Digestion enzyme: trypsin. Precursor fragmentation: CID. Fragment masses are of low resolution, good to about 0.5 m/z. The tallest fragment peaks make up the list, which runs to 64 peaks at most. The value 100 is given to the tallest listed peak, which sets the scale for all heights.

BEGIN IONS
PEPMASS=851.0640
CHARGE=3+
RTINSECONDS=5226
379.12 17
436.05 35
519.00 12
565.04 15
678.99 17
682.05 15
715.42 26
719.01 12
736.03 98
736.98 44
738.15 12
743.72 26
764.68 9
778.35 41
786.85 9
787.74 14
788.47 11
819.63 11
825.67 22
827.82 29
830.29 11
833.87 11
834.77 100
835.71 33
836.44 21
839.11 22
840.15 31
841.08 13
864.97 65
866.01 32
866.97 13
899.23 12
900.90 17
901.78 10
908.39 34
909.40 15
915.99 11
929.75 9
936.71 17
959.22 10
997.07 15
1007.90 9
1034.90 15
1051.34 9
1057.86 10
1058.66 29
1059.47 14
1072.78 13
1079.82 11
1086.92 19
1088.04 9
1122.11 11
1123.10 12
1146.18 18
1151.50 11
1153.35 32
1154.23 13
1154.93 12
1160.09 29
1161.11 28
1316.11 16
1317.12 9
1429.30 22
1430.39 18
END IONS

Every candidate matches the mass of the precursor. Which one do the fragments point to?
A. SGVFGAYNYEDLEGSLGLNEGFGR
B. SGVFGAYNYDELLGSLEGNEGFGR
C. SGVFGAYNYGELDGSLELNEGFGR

It's B: SGVFGAYNYDELLGSLEGNEGFGR. b and y ions matched: 10 for A, 13 for B and 10 for C.

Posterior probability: 0.99
Assignments: y3 at 379.12; y4 at 436.05; b6 at 519.00; y5 at 565.04; y6 at 678.99; b7 at 682.05; b13^2 at 715.42; y7-NH3 at 719.01; y7 at 736.03; y7+i at 736.98; b14^2 at 743.72; b15-H2O^2 at 778.35; y15-H2O^2 or b15^2 at 787.74; b16-H2O^2 at 834.77; y8 at 864.97; y8+i at 866.01; b17-H2O^2 at 899.23; b17^2 at 908.39; b18^2 at 936.71; b9 at 959.22; b21^2 at 1086.92; y11 at 1122.11; b12 at 1316.11; b12+i at 1317.12; b13 at 1429.30; b13+i at 1430.39